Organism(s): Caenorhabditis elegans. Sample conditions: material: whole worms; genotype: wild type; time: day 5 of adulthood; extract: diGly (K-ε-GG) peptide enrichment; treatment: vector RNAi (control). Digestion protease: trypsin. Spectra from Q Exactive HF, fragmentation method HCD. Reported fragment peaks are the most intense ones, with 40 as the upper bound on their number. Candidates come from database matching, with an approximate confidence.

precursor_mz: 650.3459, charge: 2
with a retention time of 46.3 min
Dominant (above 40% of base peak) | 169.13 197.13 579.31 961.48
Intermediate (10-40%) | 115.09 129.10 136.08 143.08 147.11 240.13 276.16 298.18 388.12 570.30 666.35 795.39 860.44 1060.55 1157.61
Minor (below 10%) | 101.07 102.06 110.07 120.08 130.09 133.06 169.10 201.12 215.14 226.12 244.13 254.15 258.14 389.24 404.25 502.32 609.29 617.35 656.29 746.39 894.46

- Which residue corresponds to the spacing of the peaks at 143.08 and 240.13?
  The gap is 97.05, which matches proline (P), residue mass 97.05.

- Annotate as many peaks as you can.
  imm(E) 102.06 | a(2) 115.09 | y(1)-H2O 129.10 | y(1)-NH3 130.09 | b(2) 143.08 | y(1) 147.11 | internal-AP 169.10 | internal-PV-CO 169.13 | internal-PV 197.13 | internal-VT 201.12 | b(3) 240.13 | y(2)-H2O 258.14 | y(2) 276.16 | internal-PVT 298.18 | y(3) 389.24 | y(4) 502.32 | y(10)-H2O^2 570.30 | y(10)^2 579.31 | y(5) 617.35 | internal-PVTNED 656.29 | y(6) 746.39 | y(7) 860.44 | y(8) 961.48 | y(9) 1060.55 | y(10) 1157.61

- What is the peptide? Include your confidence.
  AAPVTNEDLLEK
Confidence: 0.99